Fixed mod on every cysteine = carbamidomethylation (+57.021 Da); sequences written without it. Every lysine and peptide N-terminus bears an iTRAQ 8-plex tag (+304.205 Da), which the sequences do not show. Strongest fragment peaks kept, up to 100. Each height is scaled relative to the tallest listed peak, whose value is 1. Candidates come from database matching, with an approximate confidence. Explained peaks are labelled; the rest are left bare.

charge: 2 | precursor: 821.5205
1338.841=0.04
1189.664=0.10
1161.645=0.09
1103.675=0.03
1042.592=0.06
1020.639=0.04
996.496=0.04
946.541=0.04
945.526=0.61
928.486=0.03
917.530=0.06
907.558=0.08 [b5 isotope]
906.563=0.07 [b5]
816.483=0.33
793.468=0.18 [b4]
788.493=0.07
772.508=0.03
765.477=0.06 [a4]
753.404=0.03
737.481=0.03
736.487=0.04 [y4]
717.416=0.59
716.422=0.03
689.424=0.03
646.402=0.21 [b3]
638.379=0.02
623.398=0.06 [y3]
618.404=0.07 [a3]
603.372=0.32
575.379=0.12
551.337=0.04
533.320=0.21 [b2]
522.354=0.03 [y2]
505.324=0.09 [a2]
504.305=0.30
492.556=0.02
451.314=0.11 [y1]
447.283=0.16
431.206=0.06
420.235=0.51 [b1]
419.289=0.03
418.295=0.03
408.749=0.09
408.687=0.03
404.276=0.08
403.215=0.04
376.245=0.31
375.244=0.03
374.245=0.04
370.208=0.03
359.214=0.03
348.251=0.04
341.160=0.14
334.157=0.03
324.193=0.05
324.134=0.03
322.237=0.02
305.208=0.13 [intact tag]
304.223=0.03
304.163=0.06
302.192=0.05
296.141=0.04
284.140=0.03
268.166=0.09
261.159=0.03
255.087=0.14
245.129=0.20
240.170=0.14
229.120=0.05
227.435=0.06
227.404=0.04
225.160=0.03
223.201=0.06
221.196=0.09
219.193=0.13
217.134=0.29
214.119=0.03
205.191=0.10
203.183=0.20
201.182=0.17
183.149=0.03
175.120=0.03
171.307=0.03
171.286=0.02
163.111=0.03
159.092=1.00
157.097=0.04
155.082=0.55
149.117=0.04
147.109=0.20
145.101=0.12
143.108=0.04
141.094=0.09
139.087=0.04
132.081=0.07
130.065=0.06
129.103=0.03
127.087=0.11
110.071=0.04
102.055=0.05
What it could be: {"DLLFILTAK": 0.90}
Chemical formula: C64[13C]14H132N16[15N]2O19; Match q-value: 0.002; Precursor neutral mass: 1641.026 Da; Residues the ladder does not order: none

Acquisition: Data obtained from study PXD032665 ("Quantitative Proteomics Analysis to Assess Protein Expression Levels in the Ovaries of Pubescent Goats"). Species sampled: Capra hircus. Sample details: strain: Anhui white goat; material: ovary; itraq mix: prepubertal and pubertal ovaries. Enzyme used for proteolysis: trypsin. Mass spectrometer: Q Exactive HF.